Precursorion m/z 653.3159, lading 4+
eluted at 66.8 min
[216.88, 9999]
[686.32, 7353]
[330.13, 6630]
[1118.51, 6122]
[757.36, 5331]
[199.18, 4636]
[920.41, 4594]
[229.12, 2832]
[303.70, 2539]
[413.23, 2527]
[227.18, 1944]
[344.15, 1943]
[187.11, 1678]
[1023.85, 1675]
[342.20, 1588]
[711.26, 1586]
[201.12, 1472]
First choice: VDDLLLITADHGNDPTYAGTDHTR 90%
Calculated monoisotopic mass: 2609.2358 Da
From protein: Phosphopentomutase (deoB, Q8DTU0)
Position in protein: 330-353
Residues whose order the peaks leave open: V1-D3, L4-D14, P15-T16, G19-D21, H22-R24
Fragment assignments: 187.11 a_2 | 199.18 LL-28 internal | 201.12 DL-28 internal | 227.18 LL internal | 229.12 DL internal | 330.13 b_3 | 342.20 DLL internal | 344.15 DDL internal | 413.23 y_3 | 686.32 y_6 | 757.36 y_7 | 920.41 y_8 | 1118.51 y_10

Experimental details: In terms of species, the sample is from Streptococcus mutans serotype C. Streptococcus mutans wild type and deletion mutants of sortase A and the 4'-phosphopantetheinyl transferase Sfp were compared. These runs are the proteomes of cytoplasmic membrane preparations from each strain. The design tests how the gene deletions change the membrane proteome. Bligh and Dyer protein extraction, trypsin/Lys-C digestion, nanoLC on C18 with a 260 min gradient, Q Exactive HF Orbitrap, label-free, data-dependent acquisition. For digestion, trypsin was used. The data come from Q Exactive HF.